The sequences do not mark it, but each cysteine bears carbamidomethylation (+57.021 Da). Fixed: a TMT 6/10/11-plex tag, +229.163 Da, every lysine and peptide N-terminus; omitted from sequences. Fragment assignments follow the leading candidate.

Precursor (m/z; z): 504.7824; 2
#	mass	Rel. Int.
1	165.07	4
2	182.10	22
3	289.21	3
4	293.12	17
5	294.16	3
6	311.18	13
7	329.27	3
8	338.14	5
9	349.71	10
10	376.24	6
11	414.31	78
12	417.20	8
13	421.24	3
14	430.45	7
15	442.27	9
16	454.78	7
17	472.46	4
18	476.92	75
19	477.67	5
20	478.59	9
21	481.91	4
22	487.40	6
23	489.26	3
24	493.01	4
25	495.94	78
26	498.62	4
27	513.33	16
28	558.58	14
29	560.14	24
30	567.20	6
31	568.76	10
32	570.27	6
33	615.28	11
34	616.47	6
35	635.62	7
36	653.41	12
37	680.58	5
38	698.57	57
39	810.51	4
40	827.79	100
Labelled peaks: 182.10 is y1; 311.18 is y2; 567.20 is y5; 329.27 is b1; 442.27 is b2; 513.33 is b3; 570.27 is b4; 698.57 is b5; 293.12 is y2-H2O; 421.24 is y3-H2O; 810.51 is b6-NH3; 414.31 is a2; 495.94 is p-H2O(2+)
ID: VLAGQEY - secure
PTMs: only the fixed ones
Formula: C43[13C]4H74N9[15N]O14
Calculated mass: 1007.5491 Da
Intensity explained: 47%
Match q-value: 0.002
Precursor neutral mass: 1007.550 Da
Peptide ends: one end was not made by the enzyme
Order taken from the database: none

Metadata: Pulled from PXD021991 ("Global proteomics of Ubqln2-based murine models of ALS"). The study covers Homo sapiens and Mus musculus. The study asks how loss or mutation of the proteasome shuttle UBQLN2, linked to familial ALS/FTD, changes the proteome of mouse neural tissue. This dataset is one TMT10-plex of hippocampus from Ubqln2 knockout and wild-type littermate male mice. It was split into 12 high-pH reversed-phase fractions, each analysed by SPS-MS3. Conditions of this sample: material: hippocampus; tmt channels: Ubqln2 knockout and wild type littermates mixed; method: TMT10-plex SPS-MS3, Orbitrap Fusion; fraction: 2. The enzyme used for digestion was trypsin. Fragmentation technique: CID. Low-resolution MS/MS; allow 0.5 m/z on fragment masses.